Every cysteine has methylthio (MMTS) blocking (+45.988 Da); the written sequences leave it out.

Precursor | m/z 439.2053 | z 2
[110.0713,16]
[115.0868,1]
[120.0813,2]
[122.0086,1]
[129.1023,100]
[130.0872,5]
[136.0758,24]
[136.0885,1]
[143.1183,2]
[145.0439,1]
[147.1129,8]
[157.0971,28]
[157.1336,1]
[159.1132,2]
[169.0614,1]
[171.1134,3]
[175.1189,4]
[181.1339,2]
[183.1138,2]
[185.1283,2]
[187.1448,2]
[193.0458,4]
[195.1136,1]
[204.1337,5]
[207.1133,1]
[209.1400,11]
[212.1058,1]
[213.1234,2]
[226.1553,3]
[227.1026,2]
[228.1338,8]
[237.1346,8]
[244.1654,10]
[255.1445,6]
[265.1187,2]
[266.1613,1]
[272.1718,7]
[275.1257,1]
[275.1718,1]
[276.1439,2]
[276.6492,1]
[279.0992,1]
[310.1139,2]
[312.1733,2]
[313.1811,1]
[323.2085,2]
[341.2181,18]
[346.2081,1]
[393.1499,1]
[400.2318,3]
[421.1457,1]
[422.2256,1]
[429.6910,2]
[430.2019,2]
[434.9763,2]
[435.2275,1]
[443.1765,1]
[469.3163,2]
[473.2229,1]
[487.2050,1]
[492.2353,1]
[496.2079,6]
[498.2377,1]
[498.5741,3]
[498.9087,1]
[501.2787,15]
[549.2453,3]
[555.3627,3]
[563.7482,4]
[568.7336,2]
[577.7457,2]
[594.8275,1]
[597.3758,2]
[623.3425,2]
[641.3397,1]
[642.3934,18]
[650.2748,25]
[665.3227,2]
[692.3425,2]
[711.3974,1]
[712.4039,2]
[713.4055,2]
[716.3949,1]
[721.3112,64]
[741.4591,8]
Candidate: GVACTQPR
P(correct): 99%
Other contenders: none found
Modifications: only the fixed ones; Elemental formula: C34H60N12O11S2; Theoretical neutral mass: 876.3946 Da; Error: +1.7 ppm; Intensity explained: 53%; Bonds covered: 6 of 7; Neutral mass: 876.396 Da; Order not shown by the fragments: G1-V2
Peak labels:
ion	m/z
a(2)	129.1023
internal VA-CO	143.1183
b(2)	157.0971
internal VA	171.1134
y(1)	175.1189
b(3)	228.1338
y(2)-NH3	255.1445
y(2)	272.1718
y(3)	400.2318
p-H2O^2+	430.2019
y(4)	501.2787
y(5)	650.2748
y(6)	721.3112

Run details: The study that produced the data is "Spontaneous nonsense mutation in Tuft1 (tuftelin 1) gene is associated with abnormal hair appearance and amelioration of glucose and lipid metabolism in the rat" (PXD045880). Source organism: Rattus norvegicus. Liver powder solubilised in 1% SDS, reduced with TCEP, alkylated with MMTS, SP4 cleanup, Lys-C/trypsin digestion, C18 desalting; 50 cm C18 nanoLC, 120 min gradient, Orbitrap Exploris 480 DDA with FAIMS (-40/-60 V). Conditions of this sample: strain: BXH6 recombinant inbred; material: liver; genotype: Tuft1 nonsense mutant. The peptides come from proteins digested with trypsin. How were the spectra acquired? On Orbitrap Exploris 480, using HCD.